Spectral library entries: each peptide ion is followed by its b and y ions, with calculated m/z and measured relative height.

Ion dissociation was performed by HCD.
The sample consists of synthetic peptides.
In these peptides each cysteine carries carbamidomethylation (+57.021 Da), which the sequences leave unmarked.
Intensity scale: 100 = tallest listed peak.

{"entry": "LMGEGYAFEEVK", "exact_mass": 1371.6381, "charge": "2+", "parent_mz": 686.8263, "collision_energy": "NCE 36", "ions": [[147.1128, 31.0, "y1"], [245.1318, 41.0, "b2"], [246.1812, 32.0, "y2"], [302.1533, 25.0, "b3"], [375.2238, 20.0, "y3"], [504.2664, 46.0, "y4"], [651.3348, 54.0, "y5"], [722.3719, 57.0, "y6"], [885.4352, 15.0, "y7"], [942.4567, 59.0, "y8"], [1071.4993, 10.0, "y9"], [1128.5208, 100.0, "y10"], [1259.5613, 15.0, "y11"]]}

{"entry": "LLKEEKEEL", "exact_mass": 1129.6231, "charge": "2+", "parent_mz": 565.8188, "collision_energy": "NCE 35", "ions": [[132.1019, 19.0, "y1"], [227.1754, 21.0, "b2"], [261.1445, 3.0, "y2"], [355.2704, 2.0, "b3"], [371.2289, 5.0, "b6^2"], [390.1871, 2.0, "y3"], [435.7502, 7.0, "b7^2"], [452.7347, 81.0, "y7^2"], [484.3130, 16.0, "b4"], [500.2715, 22.0, "b8^2"], [509.2768, 43.0, "y8^2"], [518.2820, 26.0, "y4"], [613.3555, 9.0, "b5"], [647.3246, 23.0, "y5"], [741.4505, 5.0, "b6"], [776.3672, 50.0, "y6"], [870.4931, 5.0, "b7"], [904.4622, 100.0, "y7"], [999.5357, 8.0, "b8"], [1017.5463, 16.0, "y8"]]}

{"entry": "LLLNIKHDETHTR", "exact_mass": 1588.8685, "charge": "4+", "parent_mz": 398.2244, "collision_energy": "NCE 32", "ions": [[175.1190, 17.0, "y1"], [207.1164, 21.0, "y3^2"], [227.1754, 26.0, "b2"], [257.6403, 9.0, "y4^2"], [276.1666, 21.0, "y2"], [299.1387, 3.0, "y7^3"], [379.6750, 3.0, "y6^2"], [413.2256, 23.0, "y3"], [417.5461, 13.0, "y10^3"], [448.2045, 97.0, "y7^2"], [455.2408, 25.0, "y11^3"], [492.9354, 3.0, "y12^3"], [512.2520, 56.0, "y8^2"], [514.2732, 30.0, "y4"], [568.7940, 28.0, "y9^2"], [625.8154, 57.0, "y10^2"], [643.3158, 37.0, "y5"], [682.3575, 28.0, "y11^2"], [758.3428, 69.0, "y6"], [895.4017, 100.0, "y7"], [1023.4966, 22.0, "y8"]]}

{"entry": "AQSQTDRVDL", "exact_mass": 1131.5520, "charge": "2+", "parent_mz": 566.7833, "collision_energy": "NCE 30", "ions": [[132.1019, 5.0, "y1"], [200.1030, 62.0, "b2"], [247.1288, 10.0, "y2"], [287.1350, 8.0, "b3"], [467.2354, 2.0, "y8^2"], [501.2360, 3.0, "b9^2"], [502.2984, 7.0, "y4"], [531.2647, 2.0, "y9^2"], [617.3253, 9.0, "y5"], [718.3730, 26.0, "y6"], [787.3693, 4.0, "b7"], [846.4316, 15.0, "y7"], [886.4377, 5.0, "b8"], [933.4636, 100.0, "y8"], [1001.4647, 3.0, "b9"]]}

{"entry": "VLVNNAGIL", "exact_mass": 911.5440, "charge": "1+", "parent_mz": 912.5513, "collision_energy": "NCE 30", "ions": [[213.1598, 100.0, "b2"], [245.1860, 7.8, "y2"], [312.2282, 31.1, "b3"], [426.2711, 23.3, "b4"], [487.2875, 4.4, "y5"], [540.3140, 27.8, "b5"], [601.3304, 7.8, "y6"], [611.3511, 61.1, "b6"], [668.3726, 37.8, "b7"], [700.3988, 5.6, "y7"], [781.4567, 12.2, "b8"]]}

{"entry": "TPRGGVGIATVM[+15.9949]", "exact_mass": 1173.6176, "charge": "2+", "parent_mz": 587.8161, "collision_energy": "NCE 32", "ions": [[166.0532, 100.0, "y1"], [265.1216, 43.0, "y2"], [355.2088, 2.0, "b3"], [366.1693, 9.0, "y3"], [369.7165, 9.0, "b8^2"], [405.2350, 7.0, "b9^2"], [437.2065, 4.0, "y4"], [455.7589, 7.0, "b10^2"], [469.2518, 1.0, "b5"], [568.3202, 7.0, "b6"], [625.3416, 17.0, "b7"], [738.4257, 35.0, "b8"], [809.4628, 38.0, "b9"], [910.5105, 36.0, "b10"], [1009.5789, 24.0, "b11"]]}

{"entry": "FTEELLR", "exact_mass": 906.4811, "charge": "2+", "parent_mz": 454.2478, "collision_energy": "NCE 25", "ions": [[175.1190, 6.0, "y1"], [249.1234, 27.0, "b2"], [288.2030, 6.0, "y2"], [378.1660, 1.0, "b3"], [380.7136, 6.0, "y6^2"], [401.2871, 9.0, "y3"], [530.3297, 24.0, "y4"], [659.3723, 100.0, "y5"], [760.4199, 48.0, "y6"]]}

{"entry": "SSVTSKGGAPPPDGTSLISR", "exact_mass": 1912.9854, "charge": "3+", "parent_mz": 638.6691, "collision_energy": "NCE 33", "ions": [[175.0713, 7.0, "b2"], [175.1190, 4.0, "y1"], [262.1510, 2.0, "y2"], [274.1397, 3.0, "b3"], [375.1874, 7.0, "b4"], [375.2350, 3.0, "y3"], [388.2009, 1.0, "b9^2"], [436.7273, 7.0, "b10^2"], [462.2195, 1.0, "b5"], [473.2536, 14.0, "y9^2"], [485.2536, 4.0, "b11^2"], [488.3191, 4.0, "y4"], [521.7800, 68.0, "y10^2"], [570.3064, 41.0, "y11^2"], [575.3511, 10.0, "y5"], [676.3988, 4.0, "y6"], [704.3574, 3.0, "b8"], [726.8939, 1.0, "y15^2"], [733.4203, 36.0, "y7"], [770.4099, 1.0, "y16^2"], [775.3945, 56.0, "b9"], [820.9338, 5.0, "y17^2"], [848.4472, 24.0, "y8"], [872.4472, 4.0, "b10"], [945.5000, 100.0, "y9"], [1042.5527, 33.0, "y10"], [1139.6055, 14.0, "y11"], [1324.6855, 1.0, "y14"]]}

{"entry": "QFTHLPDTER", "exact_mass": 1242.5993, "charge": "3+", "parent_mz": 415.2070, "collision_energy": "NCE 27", "ions": [[175.1190, 11.0, "y1"], [203.1082, 1.0, "y3^2"], [304.1616, 8.0, "y2"], [309.1481, 57.0, "y5^2"], [365.6901, 2.0, "y6^2"], [405.2092, 39.0, "y3"], [434.2196, 7.0, "y7^2"], [484.7434, 12.0, "y8^2"], [514.2408, 9.0, "b4"], [520.2361, 34.0, "y4"], [558.2776, 4.0, "y9^2"], [617.2889, 100.0, "y5"], [730.3730, 13.0, "y6"]]}